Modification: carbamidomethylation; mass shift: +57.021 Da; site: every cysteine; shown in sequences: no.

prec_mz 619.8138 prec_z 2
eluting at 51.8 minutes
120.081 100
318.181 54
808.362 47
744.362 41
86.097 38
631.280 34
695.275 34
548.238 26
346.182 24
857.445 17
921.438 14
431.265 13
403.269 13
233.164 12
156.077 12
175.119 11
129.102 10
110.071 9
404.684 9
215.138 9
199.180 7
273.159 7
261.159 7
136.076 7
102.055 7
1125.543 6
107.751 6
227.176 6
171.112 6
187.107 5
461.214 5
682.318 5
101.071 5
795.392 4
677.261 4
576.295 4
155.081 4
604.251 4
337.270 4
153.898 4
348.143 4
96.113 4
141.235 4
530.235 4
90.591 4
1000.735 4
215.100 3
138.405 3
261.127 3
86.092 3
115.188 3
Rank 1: LGFIIM[Oxidation]SDGGGR - 99%
Mods: oxidation on M6
Formula: C53H87N15O17S
Mass error: +0.4 ppm
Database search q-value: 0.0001
From protein: Glutamate decarboxylase (ASPBRDRAFT_46120, A0A1L9UAY6)
Organism: Aspergillus brasiliensis
Measured neutral mass: 1237.613 Da
Peak annotations: 120.081 -> imm F, 318.181 -> b_3+, 808.362 -> y_8+, 744.362 -> y_8-CH4SO+, 86.097 -> imm L/I, 631.280 -> y_7-CH4SO+, 695.275 -> y_7+, 548.238 -> y_6+, 346.182 -> y_4+, 857.445 -> y_9-CH4SO+, 921.438 -> y_9+, 431.265 -> b_4+, 403.269 -> a_4+, 233.164 -> internal FI-CO, 175.119 -> y_1+, 404.684 -> y_8++, 199.180 -> internal II-CO, 261.159 -> internal FI, 1125.543 -> y_11+, 227.176 -> internal II, 171.112 -> b_2+, 461.214 -> y_5+, 677.261 -> y_7-H2O+, 348.143 -> y_7++, 530.235 -> y_6-H2O+, 261.127 -> internal IM[Oxidation]

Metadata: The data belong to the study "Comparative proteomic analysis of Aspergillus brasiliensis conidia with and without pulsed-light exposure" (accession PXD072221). Sample: Aspergillus brasiliensis CBS 101740. Digestion protease: trypsin. Spectrometer: Q Exactive HF.